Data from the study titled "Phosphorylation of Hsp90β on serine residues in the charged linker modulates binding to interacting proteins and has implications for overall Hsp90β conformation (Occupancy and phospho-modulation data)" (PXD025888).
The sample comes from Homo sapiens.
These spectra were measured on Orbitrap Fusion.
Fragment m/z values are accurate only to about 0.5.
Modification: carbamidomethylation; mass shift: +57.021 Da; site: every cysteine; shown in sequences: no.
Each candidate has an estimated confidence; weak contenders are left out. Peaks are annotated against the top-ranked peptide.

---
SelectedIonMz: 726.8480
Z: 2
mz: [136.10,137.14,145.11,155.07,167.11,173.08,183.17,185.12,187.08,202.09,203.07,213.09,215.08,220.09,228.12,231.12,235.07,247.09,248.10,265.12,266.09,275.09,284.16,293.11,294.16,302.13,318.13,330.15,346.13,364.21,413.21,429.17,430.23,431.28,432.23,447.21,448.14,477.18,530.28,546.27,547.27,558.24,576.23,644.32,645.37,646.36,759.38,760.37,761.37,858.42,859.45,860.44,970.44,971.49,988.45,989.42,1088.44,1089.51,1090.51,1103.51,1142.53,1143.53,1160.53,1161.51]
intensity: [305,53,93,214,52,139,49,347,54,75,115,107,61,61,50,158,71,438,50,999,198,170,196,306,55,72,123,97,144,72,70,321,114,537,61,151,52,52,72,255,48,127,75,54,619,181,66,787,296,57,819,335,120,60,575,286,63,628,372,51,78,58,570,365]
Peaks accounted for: y1 = 185.12, y2 = 284.16, y3 = 431.28, y4 = 546.27, y5 = 645.37, y6 = 760.37, y7 = 859.45, y8 = 988.45, y9 = 1089.51, y10 = 1160.53, b2 = 293.11, b3 = 364.21, y1-H2O = 167.11, y3-H2O = 413.21, y8-H2O = 970.44, y10-H2O = 1142.53, b2-H2O = 275.09, b3-H2O = 346.13, b4-H2O = 447.21, b5-H2O = 576.23, a2 = 265.12, imm(Y) = 136.10, y3 isotope = 432.23, y4 isotope = 547.27, y5 isotope = 646.36, y6 isotope = 761.37, y7 isotope = 860.44, y8 isotope = 989.42, y9 isotope = 1090.51, y10 isotope = 1161.51
Likeliest peptide: EYATEVDVDFVR[Label:13C(6)15N(4)]
P(correct): 99%
Could also be: -
Chemical formula: C58[13C]6H95N11[15N]4O23
Monoisotopic mass: 1451.6808 Da
Precursor mass error: +0.4 ppm
Bond coverage: 10 of 11